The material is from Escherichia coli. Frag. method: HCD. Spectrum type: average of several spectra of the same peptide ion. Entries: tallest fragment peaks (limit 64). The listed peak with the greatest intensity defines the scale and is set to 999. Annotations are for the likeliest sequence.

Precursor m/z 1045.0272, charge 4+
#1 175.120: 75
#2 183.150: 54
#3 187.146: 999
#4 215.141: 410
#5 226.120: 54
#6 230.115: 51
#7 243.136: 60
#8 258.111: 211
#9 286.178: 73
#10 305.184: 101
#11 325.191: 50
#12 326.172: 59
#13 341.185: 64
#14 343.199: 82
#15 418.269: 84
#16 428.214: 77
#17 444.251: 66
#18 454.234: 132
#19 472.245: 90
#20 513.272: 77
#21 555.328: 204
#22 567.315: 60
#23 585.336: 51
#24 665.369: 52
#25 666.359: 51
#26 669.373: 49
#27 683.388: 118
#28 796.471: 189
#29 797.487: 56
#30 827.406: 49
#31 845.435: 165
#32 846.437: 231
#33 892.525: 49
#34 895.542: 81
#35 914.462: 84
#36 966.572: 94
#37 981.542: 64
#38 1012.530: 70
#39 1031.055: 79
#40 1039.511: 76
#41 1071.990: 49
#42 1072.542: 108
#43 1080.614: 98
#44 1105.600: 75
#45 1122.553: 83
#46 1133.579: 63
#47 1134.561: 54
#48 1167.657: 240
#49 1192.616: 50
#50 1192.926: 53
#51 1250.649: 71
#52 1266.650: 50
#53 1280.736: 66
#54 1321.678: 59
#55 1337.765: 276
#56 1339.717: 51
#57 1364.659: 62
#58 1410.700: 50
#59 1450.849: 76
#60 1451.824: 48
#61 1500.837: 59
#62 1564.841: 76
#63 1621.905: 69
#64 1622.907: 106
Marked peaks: 305.184 y3; 418.269 y4; 555.328 y5; 683.388 y6; 796.471 y7; 895.542 y8; 966.572 y9; 1080.614 y10; 1167.657 y11; 1280.736 y12; 1337.765 y13; 669.373 y13 2+; 1450.849 y14; 1621.905 y16; 1321.678 y38 3+; 215.141 b2; 286.178 b3; 343.199 b4; 472.245 b5; 585.336 b6; 1410.700 b14; 665.369 y6-H2O; 666.359 y6-NH3; 325.191 b4-H2O; 454.234 b5-H2O; 567.315 b6-H2O; 187.146 a2; 444.251 a5; 243.136 internal EI; 258.111 internal AGE; 326.172 internal N(deam)PI; 797.487 y7 isotope; 1622.907 y16 isotope
Suggested sequence: TIAGEIGSSTMPHKVN(deam)PIDFENSEGNLGLSNAVLQHLASK
Est. probability: 35%
Other possibilities: TIAGEIGSSTMPHKVNPIDFEN(deam)SEGNLGLSNAVLQHLASK, probability 35%; TIAGEIGSSTMPHKVNPIDFENSEGN(deam)LGLSNAVLQHLASK, probability 25%
Too few site-determining ions to place the modification firmly.
Organism: Escherichia coli